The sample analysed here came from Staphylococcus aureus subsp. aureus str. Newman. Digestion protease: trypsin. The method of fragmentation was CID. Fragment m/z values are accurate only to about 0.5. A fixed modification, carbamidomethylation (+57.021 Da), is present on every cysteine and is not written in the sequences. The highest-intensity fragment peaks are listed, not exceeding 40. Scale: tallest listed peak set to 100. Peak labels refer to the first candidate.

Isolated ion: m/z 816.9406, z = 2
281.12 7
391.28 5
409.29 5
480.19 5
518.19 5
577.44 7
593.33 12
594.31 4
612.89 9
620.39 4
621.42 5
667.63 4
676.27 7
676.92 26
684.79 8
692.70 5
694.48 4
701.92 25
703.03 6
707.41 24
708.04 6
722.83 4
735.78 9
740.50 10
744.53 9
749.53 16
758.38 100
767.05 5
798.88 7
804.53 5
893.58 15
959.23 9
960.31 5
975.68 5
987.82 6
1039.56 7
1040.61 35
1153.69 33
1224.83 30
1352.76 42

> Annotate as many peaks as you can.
{"281.12": "y2", "391.28": "y3-H2O", "409.29": "y3", "480.19": "y4", "577.44": "b5-NH3", "593.33": "y5", "612.89": "b11++", "676.92": "b12++", "707.41": "b6", "740.50": "y6", "749.53": "b13-H2O++", "758.38": "b13++", "804.53": "b7-H2O", "893.58": "b8", "1039.56": "y9", "1040.61": "b9", "1153.69": "b10", "1224.83": "b11", "1352.76": "b12"}

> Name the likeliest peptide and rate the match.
{"K(+8)SIEQIDAFLAQYV": "99%"}

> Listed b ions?
b6, b8, b9, b10, b11, b12 and b13.

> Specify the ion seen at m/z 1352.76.
m/z 1352.76 is labelled b12, which refers to the first 12 residues (KSIEQIDAFLAQ), charge 1+.

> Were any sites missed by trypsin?
None present.